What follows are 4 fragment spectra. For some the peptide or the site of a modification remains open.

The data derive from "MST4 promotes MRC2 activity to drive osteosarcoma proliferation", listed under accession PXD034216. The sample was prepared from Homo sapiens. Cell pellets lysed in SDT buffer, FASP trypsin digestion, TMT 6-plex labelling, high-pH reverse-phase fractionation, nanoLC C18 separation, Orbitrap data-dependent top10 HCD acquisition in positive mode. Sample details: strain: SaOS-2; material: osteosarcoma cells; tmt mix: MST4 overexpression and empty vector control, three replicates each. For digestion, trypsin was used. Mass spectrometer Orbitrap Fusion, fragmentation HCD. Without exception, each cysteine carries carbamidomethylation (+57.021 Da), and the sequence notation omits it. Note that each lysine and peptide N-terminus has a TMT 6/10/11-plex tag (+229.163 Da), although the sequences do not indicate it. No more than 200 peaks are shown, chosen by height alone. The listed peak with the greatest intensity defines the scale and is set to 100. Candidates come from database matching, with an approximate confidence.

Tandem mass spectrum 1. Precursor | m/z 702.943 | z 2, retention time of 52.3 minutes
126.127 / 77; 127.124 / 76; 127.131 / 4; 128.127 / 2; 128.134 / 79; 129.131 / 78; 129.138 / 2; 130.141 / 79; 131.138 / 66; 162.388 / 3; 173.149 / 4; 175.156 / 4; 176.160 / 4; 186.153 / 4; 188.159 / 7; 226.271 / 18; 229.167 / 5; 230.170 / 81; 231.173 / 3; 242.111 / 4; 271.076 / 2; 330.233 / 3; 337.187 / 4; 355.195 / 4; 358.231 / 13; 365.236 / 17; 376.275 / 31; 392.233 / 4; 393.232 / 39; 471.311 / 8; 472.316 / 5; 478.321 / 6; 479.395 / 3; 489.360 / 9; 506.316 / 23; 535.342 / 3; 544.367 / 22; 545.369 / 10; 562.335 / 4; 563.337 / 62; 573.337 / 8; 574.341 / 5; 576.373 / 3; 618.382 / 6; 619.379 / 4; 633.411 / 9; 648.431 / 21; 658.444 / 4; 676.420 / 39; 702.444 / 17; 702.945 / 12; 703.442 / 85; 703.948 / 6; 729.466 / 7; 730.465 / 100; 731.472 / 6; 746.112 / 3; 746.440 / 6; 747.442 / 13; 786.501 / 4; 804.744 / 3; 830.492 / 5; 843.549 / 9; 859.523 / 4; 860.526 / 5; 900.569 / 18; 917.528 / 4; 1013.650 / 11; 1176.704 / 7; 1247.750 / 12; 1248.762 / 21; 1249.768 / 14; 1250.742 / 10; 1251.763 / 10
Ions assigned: none made
Candidate: not identified

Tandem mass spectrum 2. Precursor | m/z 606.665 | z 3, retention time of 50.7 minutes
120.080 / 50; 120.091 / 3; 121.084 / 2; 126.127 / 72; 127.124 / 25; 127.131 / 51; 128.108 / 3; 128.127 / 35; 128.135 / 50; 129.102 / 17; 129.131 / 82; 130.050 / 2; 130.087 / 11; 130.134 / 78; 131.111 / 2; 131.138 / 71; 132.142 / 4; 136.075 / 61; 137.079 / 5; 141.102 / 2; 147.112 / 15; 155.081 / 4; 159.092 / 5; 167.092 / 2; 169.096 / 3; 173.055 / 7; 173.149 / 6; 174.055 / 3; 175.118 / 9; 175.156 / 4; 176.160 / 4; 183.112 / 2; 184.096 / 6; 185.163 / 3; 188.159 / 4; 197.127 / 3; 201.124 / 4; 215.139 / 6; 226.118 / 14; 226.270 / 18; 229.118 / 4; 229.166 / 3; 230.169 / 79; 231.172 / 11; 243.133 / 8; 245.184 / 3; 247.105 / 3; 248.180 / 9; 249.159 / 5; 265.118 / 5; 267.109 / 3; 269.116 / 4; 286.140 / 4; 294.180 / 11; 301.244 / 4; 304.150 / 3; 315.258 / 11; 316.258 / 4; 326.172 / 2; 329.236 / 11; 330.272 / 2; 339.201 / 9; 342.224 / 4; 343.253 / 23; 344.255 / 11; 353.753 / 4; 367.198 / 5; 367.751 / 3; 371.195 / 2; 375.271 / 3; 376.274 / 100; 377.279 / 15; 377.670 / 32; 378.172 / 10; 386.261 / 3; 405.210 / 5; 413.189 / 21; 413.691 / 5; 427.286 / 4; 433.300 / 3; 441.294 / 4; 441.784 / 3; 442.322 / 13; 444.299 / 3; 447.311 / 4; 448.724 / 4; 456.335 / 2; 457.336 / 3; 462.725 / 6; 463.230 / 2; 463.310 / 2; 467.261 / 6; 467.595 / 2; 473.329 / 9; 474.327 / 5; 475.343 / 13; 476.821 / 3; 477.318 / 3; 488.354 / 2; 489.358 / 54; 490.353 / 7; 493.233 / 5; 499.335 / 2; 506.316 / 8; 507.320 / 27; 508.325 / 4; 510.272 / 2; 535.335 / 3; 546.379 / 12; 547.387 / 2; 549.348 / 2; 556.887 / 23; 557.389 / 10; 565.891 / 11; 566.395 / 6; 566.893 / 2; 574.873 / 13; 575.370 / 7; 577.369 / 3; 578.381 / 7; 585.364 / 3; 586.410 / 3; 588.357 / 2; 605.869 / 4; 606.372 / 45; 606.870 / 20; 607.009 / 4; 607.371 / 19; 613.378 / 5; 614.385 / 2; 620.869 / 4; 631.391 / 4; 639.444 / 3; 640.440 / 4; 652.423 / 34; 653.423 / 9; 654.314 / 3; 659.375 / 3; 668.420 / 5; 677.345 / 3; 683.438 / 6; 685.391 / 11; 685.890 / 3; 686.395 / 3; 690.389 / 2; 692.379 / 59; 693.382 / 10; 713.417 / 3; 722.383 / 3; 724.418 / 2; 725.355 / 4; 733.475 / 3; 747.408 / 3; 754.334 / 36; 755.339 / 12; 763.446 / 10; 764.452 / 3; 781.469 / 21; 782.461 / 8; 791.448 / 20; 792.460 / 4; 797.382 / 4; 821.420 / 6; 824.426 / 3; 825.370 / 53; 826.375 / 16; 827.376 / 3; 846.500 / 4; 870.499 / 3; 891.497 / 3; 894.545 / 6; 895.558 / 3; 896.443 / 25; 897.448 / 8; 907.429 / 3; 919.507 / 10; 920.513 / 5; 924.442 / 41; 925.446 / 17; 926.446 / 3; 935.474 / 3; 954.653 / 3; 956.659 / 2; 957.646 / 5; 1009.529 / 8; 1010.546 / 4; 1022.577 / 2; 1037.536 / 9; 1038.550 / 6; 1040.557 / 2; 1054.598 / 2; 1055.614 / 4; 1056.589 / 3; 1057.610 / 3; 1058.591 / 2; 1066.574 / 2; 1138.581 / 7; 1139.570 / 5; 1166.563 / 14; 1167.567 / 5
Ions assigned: none made
Candidate: not identified

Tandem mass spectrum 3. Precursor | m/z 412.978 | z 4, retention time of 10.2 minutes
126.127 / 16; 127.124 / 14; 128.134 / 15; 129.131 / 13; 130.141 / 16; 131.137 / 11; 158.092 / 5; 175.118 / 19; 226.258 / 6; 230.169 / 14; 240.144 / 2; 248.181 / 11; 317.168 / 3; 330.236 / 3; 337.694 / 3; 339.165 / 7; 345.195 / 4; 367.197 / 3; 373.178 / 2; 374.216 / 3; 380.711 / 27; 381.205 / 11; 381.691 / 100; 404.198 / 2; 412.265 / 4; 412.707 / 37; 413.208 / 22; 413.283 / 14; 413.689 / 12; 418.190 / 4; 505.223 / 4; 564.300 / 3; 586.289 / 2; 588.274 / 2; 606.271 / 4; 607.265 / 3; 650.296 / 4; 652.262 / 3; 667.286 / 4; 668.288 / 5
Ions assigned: none made
Candidate: unassigned

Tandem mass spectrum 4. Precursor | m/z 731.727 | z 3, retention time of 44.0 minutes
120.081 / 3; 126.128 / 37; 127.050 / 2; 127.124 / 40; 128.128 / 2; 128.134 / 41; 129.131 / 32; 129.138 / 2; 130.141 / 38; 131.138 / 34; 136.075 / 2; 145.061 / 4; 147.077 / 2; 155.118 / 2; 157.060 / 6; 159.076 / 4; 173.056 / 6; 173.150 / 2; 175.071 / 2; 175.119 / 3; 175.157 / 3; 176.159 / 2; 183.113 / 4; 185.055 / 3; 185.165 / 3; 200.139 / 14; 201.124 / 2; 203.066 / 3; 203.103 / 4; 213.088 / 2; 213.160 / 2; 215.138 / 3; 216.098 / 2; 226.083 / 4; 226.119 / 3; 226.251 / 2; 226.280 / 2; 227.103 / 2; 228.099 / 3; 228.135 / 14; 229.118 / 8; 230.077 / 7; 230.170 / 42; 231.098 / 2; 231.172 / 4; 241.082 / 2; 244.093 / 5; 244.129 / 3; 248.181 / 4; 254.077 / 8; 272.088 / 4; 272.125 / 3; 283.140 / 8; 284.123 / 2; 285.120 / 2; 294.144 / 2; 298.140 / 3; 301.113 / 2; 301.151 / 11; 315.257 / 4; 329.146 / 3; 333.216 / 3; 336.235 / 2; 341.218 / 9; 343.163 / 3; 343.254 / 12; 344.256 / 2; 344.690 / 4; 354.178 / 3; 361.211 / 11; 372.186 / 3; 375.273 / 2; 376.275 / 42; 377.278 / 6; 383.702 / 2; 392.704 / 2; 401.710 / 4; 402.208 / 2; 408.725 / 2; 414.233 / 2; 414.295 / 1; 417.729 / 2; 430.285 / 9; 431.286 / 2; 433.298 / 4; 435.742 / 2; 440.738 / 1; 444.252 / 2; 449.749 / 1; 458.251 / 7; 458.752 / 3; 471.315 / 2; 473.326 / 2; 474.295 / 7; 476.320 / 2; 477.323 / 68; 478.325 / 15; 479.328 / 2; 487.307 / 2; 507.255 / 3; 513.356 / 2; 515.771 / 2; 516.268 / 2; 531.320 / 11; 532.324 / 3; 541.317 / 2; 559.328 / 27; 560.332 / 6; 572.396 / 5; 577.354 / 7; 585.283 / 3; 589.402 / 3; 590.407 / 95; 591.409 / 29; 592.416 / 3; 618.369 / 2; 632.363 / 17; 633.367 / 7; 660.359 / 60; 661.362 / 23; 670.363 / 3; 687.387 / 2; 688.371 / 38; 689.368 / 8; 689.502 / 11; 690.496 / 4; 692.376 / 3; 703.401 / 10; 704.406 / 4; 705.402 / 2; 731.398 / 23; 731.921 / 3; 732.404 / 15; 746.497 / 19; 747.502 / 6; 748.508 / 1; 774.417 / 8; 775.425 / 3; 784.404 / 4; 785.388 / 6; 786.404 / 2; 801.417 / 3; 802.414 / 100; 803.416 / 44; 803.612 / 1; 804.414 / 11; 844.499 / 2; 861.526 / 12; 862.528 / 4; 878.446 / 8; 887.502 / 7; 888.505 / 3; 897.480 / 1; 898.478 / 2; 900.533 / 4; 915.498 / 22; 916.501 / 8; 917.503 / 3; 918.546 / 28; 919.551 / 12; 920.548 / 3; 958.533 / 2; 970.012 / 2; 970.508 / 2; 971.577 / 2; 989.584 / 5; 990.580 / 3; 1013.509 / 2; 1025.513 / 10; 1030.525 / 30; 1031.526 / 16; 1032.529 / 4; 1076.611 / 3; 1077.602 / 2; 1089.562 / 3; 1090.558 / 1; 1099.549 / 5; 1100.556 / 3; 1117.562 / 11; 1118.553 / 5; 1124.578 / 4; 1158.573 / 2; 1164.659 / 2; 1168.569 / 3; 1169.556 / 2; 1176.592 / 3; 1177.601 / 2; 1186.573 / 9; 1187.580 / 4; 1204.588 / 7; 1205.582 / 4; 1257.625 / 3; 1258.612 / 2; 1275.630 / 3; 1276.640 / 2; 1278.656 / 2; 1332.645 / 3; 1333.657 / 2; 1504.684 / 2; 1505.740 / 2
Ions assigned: none made
Candidate: not identified